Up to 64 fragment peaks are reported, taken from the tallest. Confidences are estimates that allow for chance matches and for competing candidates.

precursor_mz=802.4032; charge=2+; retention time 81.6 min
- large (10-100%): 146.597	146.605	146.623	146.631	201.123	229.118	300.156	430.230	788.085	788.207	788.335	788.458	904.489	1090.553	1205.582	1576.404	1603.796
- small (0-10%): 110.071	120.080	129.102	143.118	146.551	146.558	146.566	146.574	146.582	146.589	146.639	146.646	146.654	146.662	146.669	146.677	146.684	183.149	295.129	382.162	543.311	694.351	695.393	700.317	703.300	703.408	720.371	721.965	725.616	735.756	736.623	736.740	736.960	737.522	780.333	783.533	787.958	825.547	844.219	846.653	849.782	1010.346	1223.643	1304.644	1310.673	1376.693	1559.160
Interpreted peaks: 1603.80 (parent), 904.49 (y8), 1205.58 (y11), 1090.55 (y10), 201.12 (a2), 229.12 (b2), 300.16 (b3), 1304.64 (y12), 700.32 (b7), 120.08 (Imm-F), 295.13 (y2), 694.35 (y6), 382.16 (y3)
Matches: {"DIAVDGEPLGRVSFE": "99%"}
Formula: C70H110N18O25
Calculated mass: 1602.7890 Da
Mass error: +1.8 ppm
Share of listed intensity explained: 43%
Organism: Homo sapiens
Observed mass: 1602.792 Da
Order not shown by the fragments: D1-I2, G6-E7, P8-L9, G10-V12, F14-E15

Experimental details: The biological source of the sample is Homo sapiens. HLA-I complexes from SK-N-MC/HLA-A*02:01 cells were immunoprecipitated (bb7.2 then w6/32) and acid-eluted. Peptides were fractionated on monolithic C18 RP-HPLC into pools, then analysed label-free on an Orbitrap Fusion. Experimental condition: run type: fraction series; strain: SK-N-MC expressing HLA-A*02:01; material: cells; health: Ewing sarcoma; treatment: untreated; extract: HLA class I peptides (bb7.2 immunoprecipitation); fraction: 9. These are peptides measured without any protease digest. The mass spectrometer used for acquisition was Orbitrap Fusion.